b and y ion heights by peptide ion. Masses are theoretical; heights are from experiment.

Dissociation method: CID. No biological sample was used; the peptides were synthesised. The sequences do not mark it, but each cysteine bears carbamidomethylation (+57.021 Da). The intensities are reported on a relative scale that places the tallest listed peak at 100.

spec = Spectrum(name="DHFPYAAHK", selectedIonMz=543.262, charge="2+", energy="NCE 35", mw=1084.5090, mz=np.array([253.09, 284.17, 355.21, 400.16, 401.68, 426.25, 470.21, 485.75, 497.21, 589.31, 660.28, 686.36, 731.31, 802.35, 833.43, 939.41]), height=np.array([29, 1, 1, 66, 12, 2, 7, 54, 2, 1, 1, 100, 3, 6, 25, 4]), ann=["b2", "y2", "y3", "b3", "b7²⁺", "y4", "b8²⁺", "y8²⁺", "b4", "y5", "b5", "y6", "b6", "b7", "y7", "b8"])

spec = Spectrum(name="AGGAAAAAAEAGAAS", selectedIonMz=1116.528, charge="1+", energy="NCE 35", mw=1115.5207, mz=np.array([470.24, 541.27, 612.31, 741.35, 812.39, 869.41, 940.45, 1011.49]), height=np.array([2, 3, 5, 14, 19, 24, 73, 100]), ann=["b7", "b8", "b9", "b10", "b11", "b12", "b13", "b14"])

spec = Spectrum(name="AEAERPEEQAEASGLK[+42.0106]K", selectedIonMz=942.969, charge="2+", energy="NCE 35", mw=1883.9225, mz=np.array([317.22, 401.17, 430.30, 456.71, 487.32, 556.25, 557.27, 574.36, 620.78, 645.39, 654.32, 656.29, 664.84, 699.81, 728.32, 742.89, 774.44, 783.36, 784.86, 807.41, 842.93, 845.47, 869.92, 907.45, 912.41, 973.53, 1040.46, 1102.57, 1111.50, 1240.54, 1311.58, 1328.67, 1398.61, 1455.63, 1484.77, 1568.72, 1738.82]), height=np.array([22, 1, 8, 1, 17, 8, 25, 28, 2, 39, 1, 5, 4, 3, 9, 28, 12, 30, 9, 4, 100, 14, 11, 7, 28, 16, 25, 25, 35, 81, 47, 44, 34, 17, 1, 55, 23]), ann=["y2", "b4", "y3", "b8²⁺", "y4", "b10²⁺", "b5", "y5", "b11²⁺", "y6", "b6", "b12²⁺", "y12²⁺", "b13²⁺", "b14²⁺", "y13²⁺", "y7", "b7", "b15²⁺", "y14²⁺", "y15²⁺", "y8", "b16²⁺", "y16²⁺", "b8", "y9", "b9", "y10", "b10", "b11", "b12", "y12", "b13", "b14", "y13", "b15", "b16"])

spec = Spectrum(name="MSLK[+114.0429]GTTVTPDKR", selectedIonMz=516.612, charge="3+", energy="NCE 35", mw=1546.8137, mz=np.array([152.11, 175.12, 209.62, 219.08, 258.15, 287.65, 303.21, 308.67, 316.17, 332.16, 358.21, 366.69, 408.73, 417.21, 418.24, 459.26, 466.75, 487.77, 565.80, 574.30, 608.84, 616.34, 623.31, 631.32, 665.38, 687.36, 708.89, 715.41, 732.37, 816.46, 833.42, 932.49, 974.53, 1033.53]), height=np.array([2, 16, 2, 9, 15, 3, 100, 16, 1, 4, 9, 3, 12, 9, 8, 16, 13, 44, 4, 19, 36, 40, 15, 11, 100, 2, 88, 12, 7, 4, 10, 4, 4, 5]), ann=["y2²⁺", "y1", "y3²⁺", "b2", "y4²⁺", "b4²⁺", "y2", "y5²⁺", "b5²⁺", "b3", "y6²⁺", "b6²⁺", "y7²⁺", "b7²⁺", "y3", "y8²⁺", "b8²⁺", "y9²⁺", "b10²⁺", "b4", "y10²⁺", "y5", "b11²⁺", "b5", "y11²⁺", "b12²⁺", "y12²⁺", "y6", "b6", "y7", "b7", "b8", "y9", "b9"])